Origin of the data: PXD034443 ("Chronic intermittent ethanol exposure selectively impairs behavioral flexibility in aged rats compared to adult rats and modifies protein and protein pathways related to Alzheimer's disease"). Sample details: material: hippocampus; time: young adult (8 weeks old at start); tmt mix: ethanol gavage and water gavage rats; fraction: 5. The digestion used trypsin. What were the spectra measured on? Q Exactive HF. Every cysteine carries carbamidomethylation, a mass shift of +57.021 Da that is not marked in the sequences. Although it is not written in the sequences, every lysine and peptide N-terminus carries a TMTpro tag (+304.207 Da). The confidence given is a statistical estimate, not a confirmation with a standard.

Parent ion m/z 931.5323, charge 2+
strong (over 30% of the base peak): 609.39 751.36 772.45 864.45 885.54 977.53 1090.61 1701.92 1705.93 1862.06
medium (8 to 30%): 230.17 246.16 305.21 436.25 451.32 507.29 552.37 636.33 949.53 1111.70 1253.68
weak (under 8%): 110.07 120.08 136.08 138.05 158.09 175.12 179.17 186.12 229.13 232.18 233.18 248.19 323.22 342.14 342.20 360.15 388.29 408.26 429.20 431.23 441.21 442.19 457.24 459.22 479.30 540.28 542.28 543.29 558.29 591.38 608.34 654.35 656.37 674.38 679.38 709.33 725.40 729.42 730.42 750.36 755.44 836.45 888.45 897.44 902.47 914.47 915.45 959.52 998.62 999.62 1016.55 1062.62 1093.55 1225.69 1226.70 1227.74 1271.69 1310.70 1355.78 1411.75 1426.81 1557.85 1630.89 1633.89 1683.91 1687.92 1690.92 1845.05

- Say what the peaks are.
  451.32 → y1 +K
552.37 → y2 +T
609.39 → y3 +G
772.45 → y4 +Y
885.54 → y5 +L
998.62 → y6 +I
1111.70 → y7 +L
1355.78 → y9 +ED
1426.81 → y10 +A
436.25 → b1 +M
507.29 → b2 +A
636.33 → b3 +E
751.36 → b4 +D
864.45 → b5 +L
977.53 → b6 +I
1090.61 → b7 +L
1253.68 → b8 +Y
1310.70 → b9 +G
1411.75 → b10 +T
591.38 → y3-H2O
959.52 → b6-H2O
408.26 → a1
479.30 → a2
608.34 → a3
836.45 → a5
949.53 → a6
1062.62 → a7
1225.69 → a8
1862.06 → parent
342.20 → internal DLI
429.20 → internal AEDL
136.08 → Imm-Y
305.21 → cleaved tag
999.62 → y6 13C

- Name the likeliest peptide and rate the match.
  MAEDLILYGTK
Assignment confidence: 99%

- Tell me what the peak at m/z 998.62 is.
  m/z: 998.62 | Ion: y6 | Description: the last 6 residues (ILYGTK), charge 1+

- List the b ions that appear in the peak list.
  b1, b2, b3, b4, b5, b6, b7, b8, b9 and b10.

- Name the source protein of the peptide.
  Argininosuccinate lyase (Asl, P20673), residues 256 to 266.

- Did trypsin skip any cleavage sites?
  Missed cleavages: none.